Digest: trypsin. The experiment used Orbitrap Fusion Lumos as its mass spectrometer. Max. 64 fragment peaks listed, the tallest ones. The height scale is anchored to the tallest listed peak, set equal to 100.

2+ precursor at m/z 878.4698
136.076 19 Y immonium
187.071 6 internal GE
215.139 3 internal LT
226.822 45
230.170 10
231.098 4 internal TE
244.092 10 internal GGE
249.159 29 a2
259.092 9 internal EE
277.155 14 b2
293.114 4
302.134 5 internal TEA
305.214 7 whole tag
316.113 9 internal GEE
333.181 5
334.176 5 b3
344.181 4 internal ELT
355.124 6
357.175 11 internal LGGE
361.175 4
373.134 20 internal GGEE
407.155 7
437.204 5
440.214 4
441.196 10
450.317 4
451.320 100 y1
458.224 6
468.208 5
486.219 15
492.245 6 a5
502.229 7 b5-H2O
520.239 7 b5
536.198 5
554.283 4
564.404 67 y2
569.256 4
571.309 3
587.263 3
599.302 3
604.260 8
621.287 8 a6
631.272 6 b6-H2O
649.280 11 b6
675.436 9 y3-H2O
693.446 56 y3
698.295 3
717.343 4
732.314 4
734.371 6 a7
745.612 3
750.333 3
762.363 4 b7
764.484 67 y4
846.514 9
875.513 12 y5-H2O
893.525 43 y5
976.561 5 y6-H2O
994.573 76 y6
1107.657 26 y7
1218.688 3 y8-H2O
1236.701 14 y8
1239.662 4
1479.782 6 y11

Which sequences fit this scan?
1. YLGGEELTEAEIK[TMTpro] [very strong, 99%]

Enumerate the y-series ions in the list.
y1, y2, y3, y4, y5, y6, y7, y8 and y11.

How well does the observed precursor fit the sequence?
We calculate m/z 878.4704, so the error is -0.7 ppm.

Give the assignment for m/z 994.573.
m/z 994.573 is assigned as y6, that is, the last 6 residues (TEAEIK), charge 1+.

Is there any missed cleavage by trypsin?
Count: 0.